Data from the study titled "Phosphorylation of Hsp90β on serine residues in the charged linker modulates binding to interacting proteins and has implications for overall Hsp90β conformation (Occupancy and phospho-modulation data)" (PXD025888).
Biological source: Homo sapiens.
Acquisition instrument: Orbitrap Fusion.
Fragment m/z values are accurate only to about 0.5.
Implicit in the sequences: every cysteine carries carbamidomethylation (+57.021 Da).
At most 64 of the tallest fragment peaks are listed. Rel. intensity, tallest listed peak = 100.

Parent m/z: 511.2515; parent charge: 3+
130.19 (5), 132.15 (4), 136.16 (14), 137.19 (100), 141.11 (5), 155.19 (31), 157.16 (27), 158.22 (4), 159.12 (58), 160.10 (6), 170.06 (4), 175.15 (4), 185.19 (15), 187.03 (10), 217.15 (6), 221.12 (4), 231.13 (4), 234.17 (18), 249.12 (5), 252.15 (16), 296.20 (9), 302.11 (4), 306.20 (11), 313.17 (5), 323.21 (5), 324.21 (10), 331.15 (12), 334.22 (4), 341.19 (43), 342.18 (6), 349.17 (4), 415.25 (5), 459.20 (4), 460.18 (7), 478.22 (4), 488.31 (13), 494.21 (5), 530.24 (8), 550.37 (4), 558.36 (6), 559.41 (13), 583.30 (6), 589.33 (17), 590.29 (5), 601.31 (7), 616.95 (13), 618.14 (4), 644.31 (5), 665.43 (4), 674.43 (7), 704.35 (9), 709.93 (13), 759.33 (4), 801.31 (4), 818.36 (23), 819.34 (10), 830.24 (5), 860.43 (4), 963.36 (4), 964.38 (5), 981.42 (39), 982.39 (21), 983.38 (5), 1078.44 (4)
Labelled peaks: y1 at 155.19, y2 at 341.19, y3 at 488.31, y4 at 589.33, y5 at 704.35, y6 at 818.36, y7 at 981.42, y8++ at 559.41, y9++ at 616.95, y10++ at 674.43, y11++ at 709.93, b2 at 185.19, b4 at 415.25, y1-H2O at 137.19, y2-H2O at 323.21, y2-NH3 at 324.21, y7-NH3 at 964.38, a2 at 157.16, immonium Y at 136.16, immonium W at 159.12, y4 isotope at 590.29, y6 isotope at 819.34, y7 isotope at 982.39
Best hit: IADDK(+8.01)YNDTFWK(+8.01) (99%)
Elemental formula: C58[13C]12H98N12[15N]4O22
Mass error: +0.1 ppm
Measured neutral mass: 1530.733 Da
Order taken from the database: none